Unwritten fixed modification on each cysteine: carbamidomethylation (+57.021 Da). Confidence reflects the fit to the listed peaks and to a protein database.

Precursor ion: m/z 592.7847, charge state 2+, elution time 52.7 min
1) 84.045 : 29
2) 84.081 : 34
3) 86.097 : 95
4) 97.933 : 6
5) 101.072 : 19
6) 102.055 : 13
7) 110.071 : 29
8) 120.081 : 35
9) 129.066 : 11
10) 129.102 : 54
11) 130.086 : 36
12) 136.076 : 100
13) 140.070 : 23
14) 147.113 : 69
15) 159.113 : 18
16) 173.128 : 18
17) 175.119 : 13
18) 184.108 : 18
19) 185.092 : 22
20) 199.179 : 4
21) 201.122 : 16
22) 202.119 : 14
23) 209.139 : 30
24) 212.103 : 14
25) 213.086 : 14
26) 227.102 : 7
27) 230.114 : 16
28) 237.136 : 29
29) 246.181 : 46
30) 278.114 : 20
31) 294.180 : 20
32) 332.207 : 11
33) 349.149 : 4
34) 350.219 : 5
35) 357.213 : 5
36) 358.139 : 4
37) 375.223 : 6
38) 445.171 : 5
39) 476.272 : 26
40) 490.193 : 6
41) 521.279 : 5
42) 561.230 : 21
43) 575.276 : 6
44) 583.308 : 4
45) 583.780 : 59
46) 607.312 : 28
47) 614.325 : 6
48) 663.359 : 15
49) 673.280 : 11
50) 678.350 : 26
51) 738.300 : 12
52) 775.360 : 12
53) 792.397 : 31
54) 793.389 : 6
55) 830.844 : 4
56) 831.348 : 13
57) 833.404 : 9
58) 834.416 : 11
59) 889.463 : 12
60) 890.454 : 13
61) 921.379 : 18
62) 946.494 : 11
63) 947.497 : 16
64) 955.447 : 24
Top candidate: QTYNAMTEVK (confident, 99%)
Molecular formula: C50H81N13O18S | Calculated monoisotopic mass: 1183.5543 Da | Precursor mass error: +0.4 ppm | Intensity explained: 56% | Backbone bonds with an ion: 8 of 9 | Taxon: Nematostella vectensis | Observed mass: 1183.555 Da | Order not shown by the fragments: Q1-T2
Peak assignments: 147.113 y1+ | 246.181 y2+ | 375.223 y3+ | 476.272 y4+ | 607.312 y5+ | 678.350 y6+ | 792.397 y7+ | 955.447 y8+ | 230.114 b2+ | 129.102 y1-H2O+ | 130.086 y1-NH3+ | 357.213 y3-H2O+ | 775.360 y7-NH3+ | 212.103 b2-H2O+ | 213.086 b2-NH3+ | 490.193 b4-NH3+ | 561.230 b5-NH3+ | 921.379 b8-H2O+ | 101.072 a1+ | 202.119 a2+ | 583.780 parent-H2O++ | 278.114 internal YN | 349.149 internal YNA | 84.045 imm. E-H2O | 84.081 imm. K-NH3 | 102.055 imm. E | 136.076 imm. Y

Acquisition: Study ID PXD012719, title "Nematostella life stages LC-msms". Sample organism: Nematostella vectensis. For digestion, trypsin was used. Measured on Q Exactive (HCD).